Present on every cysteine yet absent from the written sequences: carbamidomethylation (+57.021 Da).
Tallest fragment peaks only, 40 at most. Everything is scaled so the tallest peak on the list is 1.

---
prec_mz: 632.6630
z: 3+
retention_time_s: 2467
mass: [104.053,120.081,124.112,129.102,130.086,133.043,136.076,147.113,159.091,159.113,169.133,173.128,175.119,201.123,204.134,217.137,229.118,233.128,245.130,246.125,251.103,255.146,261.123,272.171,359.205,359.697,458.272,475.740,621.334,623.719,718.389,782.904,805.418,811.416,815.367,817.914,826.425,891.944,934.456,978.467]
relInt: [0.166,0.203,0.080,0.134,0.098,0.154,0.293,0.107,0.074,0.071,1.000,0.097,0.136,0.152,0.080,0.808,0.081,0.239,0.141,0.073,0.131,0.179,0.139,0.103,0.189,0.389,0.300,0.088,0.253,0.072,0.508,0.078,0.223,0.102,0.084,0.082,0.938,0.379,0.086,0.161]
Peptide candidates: {"IMSVERDFLSPYVSPR": 0.99}
Mods: none | Chemical formula: C85H134N22O25S | Calculated monoisotopic mass: 1894.9611 Da | Explained intensity: 72% | Bonds covered: 11 of 15 | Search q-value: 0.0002 | Observed mass: 1894.967 Da
Annotated peaks: {"175.119": "y1+", "272.171": "y2+", "359.205": "y3+", "458.272": "y4+", "621.334": "y5+", "718.389": "y6+", "359.697": "y6++", "805.418": "y7+", "782.904": "y13++", "826.425": "y14++", "891.944": "y15++", "245.130": "b2+", "978.467": "b8+", "255.146": "y2-NH3+", "817.914": "y14-NH3++", "217.137": "a2+", "173.128": "internal-LS-CO", "201.123": "internal-LS", "229.118": "internal-VE", "233.128": "internal-PY-CO", "261.123": "internal-PY", "104.053": "imm(M)", "120.081": "imm(F)", "136.076": "imm(Y)"}

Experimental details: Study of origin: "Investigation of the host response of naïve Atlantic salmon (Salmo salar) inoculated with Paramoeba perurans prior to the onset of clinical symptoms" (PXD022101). The sample under study is from Salmo salar. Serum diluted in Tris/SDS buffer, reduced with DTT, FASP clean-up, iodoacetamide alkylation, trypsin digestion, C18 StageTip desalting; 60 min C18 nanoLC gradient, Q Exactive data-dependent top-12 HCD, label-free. Sample conditions: material: blood serum. The enzyme used for digestion was trypsin. The instrument was Q Exactive, and the fragmentation method was HCD.